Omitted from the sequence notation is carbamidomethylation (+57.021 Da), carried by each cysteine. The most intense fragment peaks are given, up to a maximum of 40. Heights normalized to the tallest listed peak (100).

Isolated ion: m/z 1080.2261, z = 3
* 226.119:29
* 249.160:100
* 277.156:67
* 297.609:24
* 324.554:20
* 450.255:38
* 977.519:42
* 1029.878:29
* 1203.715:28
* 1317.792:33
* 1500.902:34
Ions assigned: 226.119 [internal-PQ] | 249.160 [a2] | 277.156 [b2] | 450.255 [y4] | 977.519 [y8] | 1203.715 [y10]
Leading candidate: YLVTFSPLMDTQDDPQAIIIWDILTGHK[Label:13C(6)15N(2)] (prob. 0.60)
Observed mass: 3237.656 Da

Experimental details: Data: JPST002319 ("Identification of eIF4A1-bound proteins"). The sample analysed here came from Homo sapiens. The sample: strain: HEK293; material: cells; extract: streptavidin pulldown; silac mix: light naive cells vs heavy SBP-tagged eIF4A1-expressing cells. Protein cleavage by trypsin. The mass spectrometer used for acquisition was Q Exactive.